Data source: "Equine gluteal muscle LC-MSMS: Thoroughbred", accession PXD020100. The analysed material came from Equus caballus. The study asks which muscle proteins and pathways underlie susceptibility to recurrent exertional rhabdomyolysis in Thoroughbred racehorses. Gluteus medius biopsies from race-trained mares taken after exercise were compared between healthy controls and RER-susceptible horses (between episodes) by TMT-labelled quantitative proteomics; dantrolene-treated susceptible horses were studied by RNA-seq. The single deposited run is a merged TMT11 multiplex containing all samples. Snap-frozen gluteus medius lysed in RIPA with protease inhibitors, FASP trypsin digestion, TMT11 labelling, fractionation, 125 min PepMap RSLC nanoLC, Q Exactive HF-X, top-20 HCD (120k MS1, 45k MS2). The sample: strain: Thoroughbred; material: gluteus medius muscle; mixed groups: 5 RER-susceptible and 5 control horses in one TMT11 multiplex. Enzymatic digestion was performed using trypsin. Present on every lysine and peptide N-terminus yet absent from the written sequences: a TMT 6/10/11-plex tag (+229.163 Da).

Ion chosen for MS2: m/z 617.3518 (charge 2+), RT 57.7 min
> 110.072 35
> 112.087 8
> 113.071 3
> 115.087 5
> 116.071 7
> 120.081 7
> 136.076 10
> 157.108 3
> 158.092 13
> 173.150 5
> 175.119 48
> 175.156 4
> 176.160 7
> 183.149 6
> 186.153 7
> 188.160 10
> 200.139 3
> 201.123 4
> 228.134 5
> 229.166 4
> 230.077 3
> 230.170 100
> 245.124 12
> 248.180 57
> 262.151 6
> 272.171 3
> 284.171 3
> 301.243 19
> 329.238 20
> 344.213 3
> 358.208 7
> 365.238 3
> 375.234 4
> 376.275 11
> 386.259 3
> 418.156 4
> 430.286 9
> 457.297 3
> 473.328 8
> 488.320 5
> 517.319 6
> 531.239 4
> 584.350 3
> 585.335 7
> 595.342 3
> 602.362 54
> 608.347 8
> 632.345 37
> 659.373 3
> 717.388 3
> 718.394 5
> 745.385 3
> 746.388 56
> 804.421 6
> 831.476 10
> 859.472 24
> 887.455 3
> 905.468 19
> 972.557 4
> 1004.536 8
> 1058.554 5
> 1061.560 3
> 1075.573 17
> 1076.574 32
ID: VTSDNLLSR, confident, 99%
Modifications: only the fixed ones
Cleavages seen: 8 of 8
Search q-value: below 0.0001
From protein: Titin (TTN, A0A5F5PKC5)
Organism: Equus caballus
Neutral mass: 1232.689 Da
Order not fixed by the main ion series: none
Fragment ions: Imm-R-NH3 at 112.087; y(1)-H2O at 157.108; y(1)-NH3 at 158.092; y(1) at 175.119; int. NL-CO at 200.139; int. LS at 201.123; int. NL at 228.134; int. DN at 230.077; cleaved tag at 230.170; y(2)-NH3 at 245.124; y(2) at 262.151; a(1) at 301.243; b(1) at 329.238; y(3)-NH3 at 358.208; y(3) at 375.234; int. TSDN at 418.156; b(2) at 430.286; y(4) at 488.320; b(3) at 517.319; y(5)-H2O at 584.350; y(5)-NH3 at 585.335; y(5) at 602.362; p-H2O++ at 608.347; b(4) at 632.345; y(6) at 717.388; a(5) at 718.394; b(5) at 746.388; y(7) at 804.421; a(6) at 831.476; b(6) at 859.472; y(8)-H2O at 887.455; y(8) at 905.468; b(7) at 972.557